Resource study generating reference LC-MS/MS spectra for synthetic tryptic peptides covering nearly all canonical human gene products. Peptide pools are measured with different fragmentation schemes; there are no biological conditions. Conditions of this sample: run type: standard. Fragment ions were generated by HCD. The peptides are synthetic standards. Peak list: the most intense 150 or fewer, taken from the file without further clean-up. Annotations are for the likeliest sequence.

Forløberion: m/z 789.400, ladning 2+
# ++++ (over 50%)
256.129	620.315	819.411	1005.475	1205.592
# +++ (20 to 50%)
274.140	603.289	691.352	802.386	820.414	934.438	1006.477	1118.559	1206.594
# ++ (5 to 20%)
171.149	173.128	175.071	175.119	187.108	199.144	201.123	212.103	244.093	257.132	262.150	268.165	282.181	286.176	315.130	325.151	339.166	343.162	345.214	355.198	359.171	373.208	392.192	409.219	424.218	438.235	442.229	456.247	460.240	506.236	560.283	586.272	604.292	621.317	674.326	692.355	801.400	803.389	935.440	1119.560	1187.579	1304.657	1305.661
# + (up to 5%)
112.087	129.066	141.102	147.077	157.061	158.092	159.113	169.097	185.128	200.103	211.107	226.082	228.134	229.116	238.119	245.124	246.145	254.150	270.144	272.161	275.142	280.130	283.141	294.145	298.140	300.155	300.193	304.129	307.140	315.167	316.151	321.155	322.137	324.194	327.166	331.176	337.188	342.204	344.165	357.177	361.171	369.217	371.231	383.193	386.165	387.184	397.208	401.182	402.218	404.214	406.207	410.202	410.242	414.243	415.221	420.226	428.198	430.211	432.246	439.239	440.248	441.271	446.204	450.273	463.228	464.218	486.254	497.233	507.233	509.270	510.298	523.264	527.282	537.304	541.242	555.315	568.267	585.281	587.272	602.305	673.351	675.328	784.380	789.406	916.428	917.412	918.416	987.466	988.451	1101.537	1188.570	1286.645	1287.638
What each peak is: [(175.119, "y1"), (262.150, "y2"), (409.219, "y3"), (523.264, "y4"), (620.315, "y5"), (691.352, "y6"), (819.411, "y7"), (934.438, "y8"), (1005.475, "y9"), (1118.559, "y10"), (1205.592, "y11"), (1304.657, "y12"), (175.071, "b2"), (274.140, "b3"), (373.208, "b4"), (460.240, "b5"), (158.092, "y1-NH3"), (245.124, "y2-NH3"), (392.192, "y3-NH3"), (506.236, "y4-NH3"), (602.305, "y5-H2O"), (674.326, "y6-NH3"), (801.400, "y7-H2O"), (802.386, "y7-NH3"), (916.428, "y8-H2O"), (917.412, "y8-NH3"), (987.466, "y9-H2O"), (988.451, "y9-NH3"), (1101.537, "y10-NH3"), (1187.579, "y11-H2O"), (1286.645, "y12-H2O"), (157.061, "b2-H2O"), (256.129, "b3-H2O"), (355.198, "b4-H2O"), (442.229, "b5-H2O"), (555.315, "b6-H2O"), (147.077, "a2"), (246.145, "a3"), (345.214, "a4"), (432.246, "a5"), (141.102, "internal AP-CO"), (159.113, "internal SV-CO"), (169.097, "internal AP"), (171.149, "internal VV-CO"), (173.128, "internal SL-CO"), (185.128, "internal LA"), (187.108, "internal SV"), (199.144, "internal VV"), (200.103, "internal QA"), (201.123, "internal SL"), (212.103, "internal PN"), (244.093, "internal DQ"), (254.150, "internal SLA-H2O"), (268.165, "internal SVV-H2O"), (272.161, "internal SLA"), (282.181, "internal VSL-H2O"), (283.141, "internal APN"), (286.176, "internal SVV"), (300.155, "internal LAD"), (300.193, "internal VSL"), (315.130, "internal ADQ"), (359.171, "internal PNF"), (371.231, "internal VSLA"), (386.165, "internal ADQA"), (430.211, "internal APNF"), (446.204, "internal PNFS"), (112.087, "Imm-R-NH3"), (257.132, "b3-H2O M+1"), (275.142, "b3 M+1"), (621.317, "y5 M+1"), (675.328, "y6-NH3 M+1"), (692.355, "y6 M+1"), (803.389, "y7-NH3 M+1"), (820.414, "y7 M+1"), (918.416, "y8-NH3 M+1"), (935.440, "y8 M+1"), (1006.477, "y9 M+1"), (1119.560, "y10 M+1"), (1206.594, "y11 M+1"), (1287.638, "y12-H2O M+1"), (1305.661, "y12 M+1")]
Candidates: {"SSVVSLADQAPNFSR": "99%"}
Mods: none | Elemental formula: C67H108N20O24 | Backbone bonds with an ion: 13 of 14 | Neutral mass: 1576.785 Da